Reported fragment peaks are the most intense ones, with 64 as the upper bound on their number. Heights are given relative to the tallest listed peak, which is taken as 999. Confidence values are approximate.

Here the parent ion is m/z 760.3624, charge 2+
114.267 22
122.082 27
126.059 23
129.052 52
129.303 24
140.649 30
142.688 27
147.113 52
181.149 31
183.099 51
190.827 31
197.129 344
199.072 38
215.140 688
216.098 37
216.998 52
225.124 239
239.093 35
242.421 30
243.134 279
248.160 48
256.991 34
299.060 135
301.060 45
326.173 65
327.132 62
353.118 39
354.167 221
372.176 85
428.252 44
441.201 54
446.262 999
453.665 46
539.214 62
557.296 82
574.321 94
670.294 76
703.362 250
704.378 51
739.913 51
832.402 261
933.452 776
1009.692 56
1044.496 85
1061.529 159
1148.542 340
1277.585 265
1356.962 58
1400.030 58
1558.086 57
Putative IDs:
1. EIESQTEEQPTTK (99%)
Mods: none
Molecular formula: C62H102N16O28
Precursor mass error: +3.5 ppm
Matched intensity: 71%
Bond coverage: 9 of 12
Organism: Homo sapiens
Ions assigned: 147.11 (y1), 215.14 (a2), 216.10 (SQ internal), 225.12 (b2-H2O), 243.13 (b2), 248.16 (y2), 354.17 (b3-H2O), 372.18 (b3), 428.25 (y4-H2O), 441.20 (b4-H2O), 446.26 (y4), 557.30 (y5-NH3), 574.32 (y5), 703.36 (y6), 832.40 (y7), 933.45 (y8), 1148.54 (y10), 1277.59 (y11)

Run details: In terms of species, the sample is from Homo sapiens. MS/MS fragmentation: HCD.